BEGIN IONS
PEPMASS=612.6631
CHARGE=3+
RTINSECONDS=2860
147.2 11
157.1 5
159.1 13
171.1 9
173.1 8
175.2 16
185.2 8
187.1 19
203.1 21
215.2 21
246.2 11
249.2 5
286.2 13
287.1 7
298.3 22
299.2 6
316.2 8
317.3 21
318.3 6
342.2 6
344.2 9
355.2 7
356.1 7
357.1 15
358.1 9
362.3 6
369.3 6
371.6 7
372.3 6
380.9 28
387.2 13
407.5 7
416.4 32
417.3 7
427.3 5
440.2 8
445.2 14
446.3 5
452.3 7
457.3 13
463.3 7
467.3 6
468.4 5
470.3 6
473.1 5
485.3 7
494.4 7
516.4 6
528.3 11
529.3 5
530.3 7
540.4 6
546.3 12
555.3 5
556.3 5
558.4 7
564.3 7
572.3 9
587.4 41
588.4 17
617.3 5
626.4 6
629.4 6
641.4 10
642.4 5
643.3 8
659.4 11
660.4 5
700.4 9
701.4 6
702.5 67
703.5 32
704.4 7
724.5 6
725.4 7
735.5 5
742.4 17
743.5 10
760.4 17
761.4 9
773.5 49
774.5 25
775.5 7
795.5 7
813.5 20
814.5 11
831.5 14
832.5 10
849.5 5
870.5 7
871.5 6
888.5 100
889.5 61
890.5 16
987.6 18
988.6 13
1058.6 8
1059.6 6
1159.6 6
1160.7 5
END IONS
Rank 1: TTIFTLTAVDADGNVAVK, probability 0.99
Elemental formula: C81H134N20O28; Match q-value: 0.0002; Source protein: HYR domain-containing protein (Ccel_3197, B8I0G1); Order not fixed by the main ion series: none
Interpreted peaks:
| m/z | ion |
|---|---|
| 147.2 | y1 |
| 175.2 | a2 |
| 185.2 | b2-H2O |
| 203.1 | b2 |
| 246.2 | y2 |
| 298.3 | b3-H2O |
| 316.2 | b3 |
| 317.3 | y3 |
| 387.2 | y8(2+) |
| 416.4 | y4 |
| 417.3 | y4 isotope |
| 463.3 | b4 |
| 494.4 | y10(2+) |
| 530.3 | y5 |
| 546.3 | b5-H2O |
| 564.3 | b5 |
| 587.4 | y6 |
| 588.4 | y6 isotope |
| 659.4 | b6-H2O |
| 660.4 | b6-H2O isotope |
| 702.5 | y7 |
| 703.5 | y7 isotope |
| 760.4 | b15(2+) or b7-H2O |
| 773.5 | y8 |
| 774.5 | y8 isotope |
| 831.5 | b8-H2O |
| 832.5 | b8-H2O isotope |
| 849.5 | b8 |
| 870.5 | y9-H2O |
| 888.5 | y9 |
| 889.5 | y9 isotope |
| 987.6 | y10 |
| 988.6 | y10 isotope |
| 1058.6 | y11 |
| 1059.6 | y11 isotope |
| 1159.6 | y12 |
| 1160.7 | y12 isotope |

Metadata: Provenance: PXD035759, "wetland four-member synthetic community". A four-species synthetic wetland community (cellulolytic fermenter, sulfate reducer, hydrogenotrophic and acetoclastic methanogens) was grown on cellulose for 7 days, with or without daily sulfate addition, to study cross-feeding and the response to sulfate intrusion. The sample: organism: Ruminiclostridium cellulolyticum + Desulfovibrio vulgaris + Methanospirillum hungatei + Methanosaeta concilii; strain: H10 + Hildenborough + JF-1 + GP6; material: cells (quad-culture cell pellet); medium: modified VM medium with 10 g/L cellulose. The sample was digested using trypsin. These are HCD spectra acquired on LTQ Orbitrap Elite. Expect fragment mass errors of up to 0.5 m/z.